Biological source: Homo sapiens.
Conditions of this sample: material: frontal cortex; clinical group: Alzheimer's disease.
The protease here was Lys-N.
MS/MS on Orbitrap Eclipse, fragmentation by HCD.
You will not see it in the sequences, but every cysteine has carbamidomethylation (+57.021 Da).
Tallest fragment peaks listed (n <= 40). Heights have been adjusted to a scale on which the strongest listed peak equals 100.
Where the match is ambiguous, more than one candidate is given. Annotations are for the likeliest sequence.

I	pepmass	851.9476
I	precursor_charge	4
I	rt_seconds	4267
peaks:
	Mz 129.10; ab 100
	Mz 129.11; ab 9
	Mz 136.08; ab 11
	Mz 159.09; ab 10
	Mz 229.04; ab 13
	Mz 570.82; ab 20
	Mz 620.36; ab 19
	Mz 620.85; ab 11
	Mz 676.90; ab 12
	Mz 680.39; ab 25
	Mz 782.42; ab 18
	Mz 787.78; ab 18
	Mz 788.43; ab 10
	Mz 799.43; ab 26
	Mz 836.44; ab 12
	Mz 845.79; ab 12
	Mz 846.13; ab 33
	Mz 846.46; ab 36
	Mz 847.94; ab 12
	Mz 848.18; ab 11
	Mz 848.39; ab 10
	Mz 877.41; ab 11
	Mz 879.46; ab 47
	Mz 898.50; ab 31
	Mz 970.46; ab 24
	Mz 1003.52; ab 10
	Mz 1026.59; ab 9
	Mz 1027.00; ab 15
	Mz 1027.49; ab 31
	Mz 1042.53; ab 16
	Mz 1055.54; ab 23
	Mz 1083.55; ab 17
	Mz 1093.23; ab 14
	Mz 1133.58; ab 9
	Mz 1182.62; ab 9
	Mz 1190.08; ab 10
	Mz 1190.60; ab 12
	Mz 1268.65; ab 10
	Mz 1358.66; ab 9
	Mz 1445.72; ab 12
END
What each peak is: 136.08: Imm-Y, 159.09: Imm-W, 570.82: b11++, 620.36: b12++, 676.90: b13++, 782.42: y7+, 788.43: b22+++, 799.43: b8+, 836.44: y22+++, 877.41: y16++, 879.46: y8+, 898.50: b9+, 970.46: y17++, 1026.59: b10+, 1027.00: y18++, 1042.53: y9+, 1083.55: y19++, 1190.08: y21++, 1358.66: y12+, 1445.72: y13+
Peptide call: KLGVTANDVKNVIIWGNHSSTQYPDVNHAKV, probability 90%
Modified residues: none
Formula: C151H238N44O46
Calculated mass: 3403.7637 Da
Mass error: -0.7 ppm
Matched intensity: 45%
Bonds covered: 13 of 30
From protein: Malate dehydrogenase, cytoplasmic (MDH1, P40925)
Organism: Homo sapiens
Residues whose order the peaks leave open: K1-D8, G16-H18, S20-Q22, D25-V31